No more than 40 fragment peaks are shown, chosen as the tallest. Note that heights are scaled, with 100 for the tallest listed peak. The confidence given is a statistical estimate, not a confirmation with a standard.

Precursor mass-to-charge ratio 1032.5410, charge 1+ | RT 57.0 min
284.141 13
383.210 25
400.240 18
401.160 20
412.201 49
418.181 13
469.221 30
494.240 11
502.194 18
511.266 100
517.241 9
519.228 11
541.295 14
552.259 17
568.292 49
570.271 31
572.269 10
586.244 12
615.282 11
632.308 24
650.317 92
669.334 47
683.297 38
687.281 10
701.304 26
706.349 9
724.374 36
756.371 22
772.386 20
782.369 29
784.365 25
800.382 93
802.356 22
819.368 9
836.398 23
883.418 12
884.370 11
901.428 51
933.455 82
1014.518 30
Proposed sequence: VPWQGTMTL
Probability correct: 0.99
Chemical formula: C47H73N11O13S
Monoisotopic mass: 1031.5110 Da
Error: +22.0 ppm
Cleavages seen: 8 of 8
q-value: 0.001
Organism: Homo sapiens
Stretches of unproven order: none
Peaks accounted for:
  284.141 int(PW)
  383.210 b_3
  412.201 int(PWQ)
  418.181 int(QGTM)
  469.221 int(PWQG)
  494.240 b_4-NH3
  511.266 b_4
  568.292 b_5
  570.271 int(PWQGT)
  632.308 y_6-H2O
  650.317 y_6
  669.334 b_6
  701.304 int(PWQGTM)
  772.386 a_7
  782.369 b_7-H2O
  800.382 b_7
  819.368 y_7-NH3
  836.398 y_7
  883.418 b_8-H2O
  901.428 b_8
  933.455 y_8
  1014.518 prec-H2O

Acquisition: The sample material stems from Homo sapiens. Experimental condition: material: pancreatic islets; clinical group: non-diabetic donor; treatment: none (untreated); extract: HLA class I-bound peptides (W6/32 immunoprecipitation). Proteolytic digestion was not part of the sample preparation. MS/MS acquired on timsTOF SCP.